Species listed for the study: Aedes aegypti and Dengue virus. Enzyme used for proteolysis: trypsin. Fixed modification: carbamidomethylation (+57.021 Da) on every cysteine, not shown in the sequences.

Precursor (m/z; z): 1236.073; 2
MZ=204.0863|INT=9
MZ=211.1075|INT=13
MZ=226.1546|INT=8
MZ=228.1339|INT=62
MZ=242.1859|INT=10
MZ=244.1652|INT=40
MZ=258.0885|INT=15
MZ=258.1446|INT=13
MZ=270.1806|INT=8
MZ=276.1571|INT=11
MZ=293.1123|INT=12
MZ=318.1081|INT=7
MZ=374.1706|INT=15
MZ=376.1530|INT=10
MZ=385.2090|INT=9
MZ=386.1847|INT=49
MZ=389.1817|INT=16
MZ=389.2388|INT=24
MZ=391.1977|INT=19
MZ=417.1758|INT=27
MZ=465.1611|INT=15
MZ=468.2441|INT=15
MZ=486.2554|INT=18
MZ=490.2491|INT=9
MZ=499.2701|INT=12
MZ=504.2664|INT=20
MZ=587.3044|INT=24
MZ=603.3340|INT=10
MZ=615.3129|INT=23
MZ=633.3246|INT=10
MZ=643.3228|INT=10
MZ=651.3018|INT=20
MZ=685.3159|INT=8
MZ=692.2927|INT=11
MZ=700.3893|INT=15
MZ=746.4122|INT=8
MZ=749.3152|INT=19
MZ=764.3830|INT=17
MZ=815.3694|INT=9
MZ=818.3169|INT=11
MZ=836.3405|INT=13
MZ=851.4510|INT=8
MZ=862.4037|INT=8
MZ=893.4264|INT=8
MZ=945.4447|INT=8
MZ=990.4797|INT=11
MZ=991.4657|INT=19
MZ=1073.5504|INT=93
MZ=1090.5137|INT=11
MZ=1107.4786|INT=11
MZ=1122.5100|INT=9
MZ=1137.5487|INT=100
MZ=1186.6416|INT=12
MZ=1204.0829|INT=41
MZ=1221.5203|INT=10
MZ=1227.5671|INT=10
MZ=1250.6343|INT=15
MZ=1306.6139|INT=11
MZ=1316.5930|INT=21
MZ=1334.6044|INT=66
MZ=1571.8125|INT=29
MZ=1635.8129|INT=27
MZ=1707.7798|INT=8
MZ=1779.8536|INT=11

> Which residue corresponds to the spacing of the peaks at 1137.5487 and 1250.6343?
Observed difference: 113.0856. Matching residue: leucine or isoleucine (L/I). Residue mass: 113.0841.

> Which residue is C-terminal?
K = lysine.

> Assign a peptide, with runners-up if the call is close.
VQYEGDGSPCKIPFEIM(+15.99)DLEK [0.99]

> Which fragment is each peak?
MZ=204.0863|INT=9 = ?
MZ=211.1075|INT=13 = b2-NH3
MZ=226.1546|INT=8 = ?
MZ=228.1339|INT=62 = b2
MZ=242.1859|INT=10 = internal KI
MZ=244.1652|INT=40 = ?
MZ=258.0885|INT=15 = internal PC
MZ=258.1446|INT=13 = y2-H2O
MZ=270.1806|INT=8 = ?
MZ=276.1571|INT=11 = y2
MZ=293.1123|INT=12 = internal YE
MZ=318.1081|INT=7 = ?
MZ=374.1706|INT=15 = b3-NH3
MZ=376.1530|INT=10 = internal IM(+15.99)D
MZ=385.2090|INT=9 = ?
MZ=386.1847|INT=49 = internal PCK
MZ=389.1817|INT=16 = ?
MZ=389.2388|INT=24 = y3
MZ=391.1977|INT=19 = b3
MZ=417.1758|INT=27 = ?
MZ=465.1611|INT=15 = internal YEGD
MZ=468.2441|INT=15 = ?
MZ=486.2554|INT=18 = y4-H2O
MZ=490.2491|INT=9 = ?
MZ=499.2701|INT=12 = internal PCKI
MZ=504.2664|INT=20 = y4
MZ=587.3044|INT=24 = y5-CH4SO
MZ=603.3340|INT=10 = ?
MZ=615.3129|INT=23 = ?
MZ=633.3246|INT=10 = ?
MZ=643.3228|INT=10 = ?
MZ=651.3018|INT=20 = y5
MZ=685.3159|INT=8 = ?
MZ=692.2927|INT=11 = b6
MZ=700.3893|INT=15 = y6-CH4SO
MZ=746.4122|INT=8 = ?
MZ=749.3152|INT=19 = b7
MZ=764.3830|INT=17 = y6
MZ=815.3694|INT=9 = ?
MZ=818.3169|INT=11 = ?
MZ=836.3405|INT=13 = b8
MZ=851.4510|INT=8 = ?
MZ=862.4037|INT=8 = ?
MZ=893.4264|INT=8 = y7
MZ=945.4447|INT=8 = ?
MZ=990.4797|INT=11 = ?
MZ=991.4657|INT=19 = ?
MZ=1073.5504|INT=93 = y9-CH4SO
MZ=1090.5137|INT=11 = y19-CH4SO 2+
MZ=1107.4786|INT=11 = ?
MZ=1122.5100|INT=9 = y19 2+
MZ=1137.5487|INT=100 = y9
MZ=1186.6416|INT=12 = y10-CH4SO
MZ=1204.0829|INT=41 = prec-CH4SO 2+
MZ=1221.5203|INT=10 = b11
MZ=1227.5671|INT=10 = prec-NH3 2+
MZ=1250.6343|INT=15 = y10
MZ=1306.6139|INT=11 = a12
MZ=1316.5930|INT=21 = b12-H2O
MZ=1334.6044|INT=66 = b12
MZ=1571.8125|INT=29 = y13-CH4SO
MZ=1635.8129|INT=27 = y13
MZ=1707.7798|INT=8 = b15
MZ=1779.8536|INT=11 = y15